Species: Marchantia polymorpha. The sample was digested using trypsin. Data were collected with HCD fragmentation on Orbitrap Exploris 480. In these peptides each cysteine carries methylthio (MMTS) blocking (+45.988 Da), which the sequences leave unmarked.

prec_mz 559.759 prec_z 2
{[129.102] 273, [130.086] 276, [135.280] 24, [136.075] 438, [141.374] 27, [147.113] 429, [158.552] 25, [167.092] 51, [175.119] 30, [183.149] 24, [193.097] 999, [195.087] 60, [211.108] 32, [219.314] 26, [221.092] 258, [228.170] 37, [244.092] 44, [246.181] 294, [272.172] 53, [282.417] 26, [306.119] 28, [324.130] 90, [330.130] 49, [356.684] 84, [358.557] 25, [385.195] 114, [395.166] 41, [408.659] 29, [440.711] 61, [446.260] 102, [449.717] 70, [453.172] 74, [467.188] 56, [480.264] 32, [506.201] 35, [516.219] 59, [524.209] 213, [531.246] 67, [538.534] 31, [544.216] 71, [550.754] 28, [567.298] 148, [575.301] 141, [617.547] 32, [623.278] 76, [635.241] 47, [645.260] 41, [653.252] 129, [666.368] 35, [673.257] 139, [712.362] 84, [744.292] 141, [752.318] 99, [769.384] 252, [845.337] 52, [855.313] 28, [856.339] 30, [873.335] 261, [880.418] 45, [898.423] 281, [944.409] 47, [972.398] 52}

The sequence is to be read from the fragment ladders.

Charge 2+ and m/z 559.759 put the neutral mass of the precursor at 1117.503 Da.

y ions read from the C-terminal end; the starting point is water plus a proton (19.018):
y1 147.113: +128.095 = K
y2 246.181: +99.068 = V
y4 446.260: +200.079 = tentatively A + E, order unknown
y5 575.301: +129.041 = E
y6 712.362: +137.061 = H
y7 769.384: +57.022 = G
y8 898.423: +129.039 = E
Last y ion to whole peptide (MH+): 220.09 = tentatively G + Y, order unknown

b-ion ladder, read starting at the N-terminus, from a single proton (1.007):
b2 221.092: +220.085 = tentatively G + Y, order unknown
b 544.216: +323.124 = tentatively H + W, order unknown
b 673.257: +129.041 = E
b 744.292: +71.035 = A
b 873.335: +129.043 = E
b 972.398: +99.063 = V
Delta (MH+ - H2O - last b): 128.10 = K

Putting the steps together: {220.085}EGHEAEVK. This is not a full sequence.

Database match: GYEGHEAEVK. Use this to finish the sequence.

220.085 = GY (calculated 220.085)
Calculated mass 1117.504 Da; observed 1117.503 Da.

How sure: firm, 99%
Assigned peaks: 193.10: a2, 136.08: Y immonium, 147.11: y1, 246.18: y2, 898.42: y8, 130.09: y1-NH3, 129.10: y1-H2O, 873.34: b8, 221.09: b2, 769.38: y7, 575.30: y5, 744.29: b7, 673.26: b6, 385.20: y7++, 446.26: y4, 324.13: internal-EGH, 356.68: y6++, 712.36: y6, 453.17: internal-EGHE, 544.22: b5, 449.72: y8++, 531.25: y9++, 440.71: y8-H2O++, 195.09: internal-GH, 516.22: a5, 467.19: internal-HEAE, 972.40: b9, 845.34: a8, 167.09: internal-GH-CO, 330.13: internal-EAE, 944.41: a9, 880.42: y8-H2O, 645.26: a6, 395.17: internal-GHEA, 228.17: y2-H2O, 550.75: parent-H2O++, 306.12: internal-EGH-H2O